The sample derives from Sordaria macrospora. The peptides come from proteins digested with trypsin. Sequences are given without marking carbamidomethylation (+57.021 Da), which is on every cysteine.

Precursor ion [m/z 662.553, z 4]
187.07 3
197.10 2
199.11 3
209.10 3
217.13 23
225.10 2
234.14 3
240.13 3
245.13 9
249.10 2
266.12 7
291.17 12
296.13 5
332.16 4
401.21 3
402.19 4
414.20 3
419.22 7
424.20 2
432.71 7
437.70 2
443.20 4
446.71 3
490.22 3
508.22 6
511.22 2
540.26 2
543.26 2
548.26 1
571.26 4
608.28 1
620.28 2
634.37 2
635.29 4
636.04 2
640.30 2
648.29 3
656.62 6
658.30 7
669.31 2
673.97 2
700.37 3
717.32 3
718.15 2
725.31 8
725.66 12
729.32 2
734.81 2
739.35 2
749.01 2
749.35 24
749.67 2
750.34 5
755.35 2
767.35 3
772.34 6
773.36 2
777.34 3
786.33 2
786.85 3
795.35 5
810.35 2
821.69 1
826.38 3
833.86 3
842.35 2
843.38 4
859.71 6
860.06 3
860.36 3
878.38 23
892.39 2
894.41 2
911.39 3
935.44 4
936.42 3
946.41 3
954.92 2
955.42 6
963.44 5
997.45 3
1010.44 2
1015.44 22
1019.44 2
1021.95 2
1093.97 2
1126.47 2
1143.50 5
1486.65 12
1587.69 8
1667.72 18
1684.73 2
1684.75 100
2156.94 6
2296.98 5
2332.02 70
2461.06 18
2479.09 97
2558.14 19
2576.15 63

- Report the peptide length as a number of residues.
  Residue count: 24.

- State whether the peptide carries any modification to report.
  Nope.

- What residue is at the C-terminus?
  Lysine (K).

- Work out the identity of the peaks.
  1684.75 is y15, 2479.09 is y22, 2332.02 is y21, 2576.15 is y23, 749.35 is y7, 217.13 is internal-PF-28, 878.38 is y8, 1015.44 is y9, 2558.14 is y23-18, 2461.06 is y22-18, 1667.72 is y15-17, 1486.65 is y13, 291.17 is y3, 245.13 is internal-PF, 725.31 is y19(3+), 1587.69 is y14, 419.22 is y4, 658.30 is precursor-17(4+), 266.12 is y5-17(2+), 508.22 is y9(2+), 2156.94 is y19-17, 296.13 is internal-SAH, 963.44 is b9, 1143.50 is y10, 443.20 is internal-FSAH, 935.44 is a9, 635.29 is y6, 332.16 is internal-PFS, 402.19 is y4-17, 911.39 is y16(2+), 234.14 is y2, 860.36 is y8-18, 199.11 is internal-PT, 997.45 is y9-18, 490.22 is internal-HQSH, 209.10 is internal-AH, 946.41 is b9-17, 826.38 is b8, 401.21 is y4-18, 833.86 is y15-18(2+), 414.20 is internal-PTSQ, 1010.44 is y18-17(2+), 540.26 is internal-PFSAH, 954.92 is y17(2+), 749.01 is y20(3+), 1126.47 is y10-17, 786.33 is b21(3+), 739.35 is b7, 225.10 is internal-SH, 197.10 is internal-SH-28, 734.81 is y13-18(2+), 548.26 is y5

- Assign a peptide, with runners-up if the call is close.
  APFSAHQSHPTSQQQHENSEQGSK
How sure: 99%

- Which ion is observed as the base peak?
  m/z 1684.75 corresponds to y15, i.e. the last 15 residues (PTSQQQHENSEQGSK), charge 1+.

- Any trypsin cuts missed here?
  No missed sites.

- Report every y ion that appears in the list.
  y2, y3, y4, y5, y6, y7, y8, y9, y10, y13, y14, y15, y16, y17, y19, y20, y21, y22 and y23.

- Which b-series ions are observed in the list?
  b7, b8, b9 and b21.